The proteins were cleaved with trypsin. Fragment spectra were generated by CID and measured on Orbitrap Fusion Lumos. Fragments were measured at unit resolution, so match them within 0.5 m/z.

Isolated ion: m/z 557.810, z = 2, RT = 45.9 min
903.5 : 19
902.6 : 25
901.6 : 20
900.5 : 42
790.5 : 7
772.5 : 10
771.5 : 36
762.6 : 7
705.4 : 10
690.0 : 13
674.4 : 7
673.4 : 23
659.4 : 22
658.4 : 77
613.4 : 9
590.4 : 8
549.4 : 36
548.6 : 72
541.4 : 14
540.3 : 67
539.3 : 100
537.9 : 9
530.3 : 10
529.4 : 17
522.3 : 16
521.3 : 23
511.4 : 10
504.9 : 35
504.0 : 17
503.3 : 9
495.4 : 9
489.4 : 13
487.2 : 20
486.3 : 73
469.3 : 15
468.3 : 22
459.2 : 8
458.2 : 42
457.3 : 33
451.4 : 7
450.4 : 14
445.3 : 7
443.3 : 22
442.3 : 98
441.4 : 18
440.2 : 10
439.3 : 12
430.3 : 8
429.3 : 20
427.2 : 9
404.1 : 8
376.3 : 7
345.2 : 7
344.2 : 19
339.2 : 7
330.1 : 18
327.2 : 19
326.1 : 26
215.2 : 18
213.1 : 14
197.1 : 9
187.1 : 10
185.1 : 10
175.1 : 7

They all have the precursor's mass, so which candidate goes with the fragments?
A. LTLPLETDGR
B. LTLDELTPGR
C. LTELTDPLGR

C, peptide LTELTDPLGR.

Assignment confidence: high
Explained peaks: [(175.1, "y1 +R"), (442.3, "y4 +PLG"), (658.4, "y6 +TD"), (771.5, "y7 +L"), (900.5, "y8 +E"), (215.2, "b2 +LT"), (344.2, "b3 +E"), (457.3, "b4 +L"), (673.4, "b6 +TD"), (197.1, "b2-H2O"), (326.1, "b3-H2O"), (439.3, "b4-H2O"), (429.3, "a4"), (548.6, "precursor-H2O(2+)"), (443.3, "y4 M+1"), (659.4, "y6 M+1"), (674.4, "b6 M+1"), (772.5, "y7 M+1"), (901.6, "y8 M+1")]